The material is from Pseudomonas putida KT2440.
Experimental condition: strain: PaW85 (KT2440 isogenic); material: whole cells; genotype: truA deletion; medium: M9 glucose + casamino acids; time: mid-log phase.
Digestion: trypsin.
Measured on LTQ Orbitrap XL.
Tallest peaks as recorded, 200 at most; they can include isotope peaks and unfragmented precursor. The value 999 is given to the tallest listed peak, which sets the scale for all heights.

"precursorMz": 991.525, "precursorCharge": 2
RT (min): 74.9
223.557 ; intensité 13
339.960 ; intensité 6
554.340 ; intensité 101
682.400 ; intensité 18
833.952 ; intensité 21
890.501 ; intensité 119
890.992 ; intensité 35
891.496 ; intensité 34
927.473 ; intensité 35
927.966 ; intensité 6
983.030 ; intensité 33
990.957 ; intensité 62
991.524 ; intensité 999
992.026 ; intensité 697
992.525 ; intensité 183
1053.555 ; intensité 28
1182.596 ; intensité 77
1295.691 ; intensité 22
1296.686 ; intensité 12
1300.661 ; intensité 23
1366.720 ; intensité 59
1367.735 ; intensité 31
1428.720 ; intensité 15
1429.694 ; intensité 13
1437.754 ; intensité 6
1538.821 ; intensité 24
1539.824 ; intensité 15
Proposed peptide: SDLKTAALEYHAQPRPGK (confidence 0.99)
Modified residues: none; Theoretical neutral mass: 1981.0381 Da; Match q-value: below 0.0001; Source protein: NADP-dependent malic enzyme (maeB, Q88CU5); Protein positions: 2-19; Observed mass: 1981.035 Da; Order not fixed by the main ion series: S1-L3, H11-A12, P14-K18
Marked peaks:
- y5, 554.34
- y6, 682.40
- y8, 890.50
- y9, 1053.56
- y10, 1182.60
- y11, 1295.69
- y12, 1366.72
- y13, 1437.75
- y14, 1538.82
- y15++, 833.95
- b12, 1300.66
- b13, 1428.72
- precursor-NH3++, 983.03
- precursor++, 991.52
- y8 13C, 891.50
- precursor++ 13C, 992.03
- precursor++ 13C2, 992.53
- y11 13C, 1296.69
- y12 13C, 1367.74
- y14 13C, 1539.82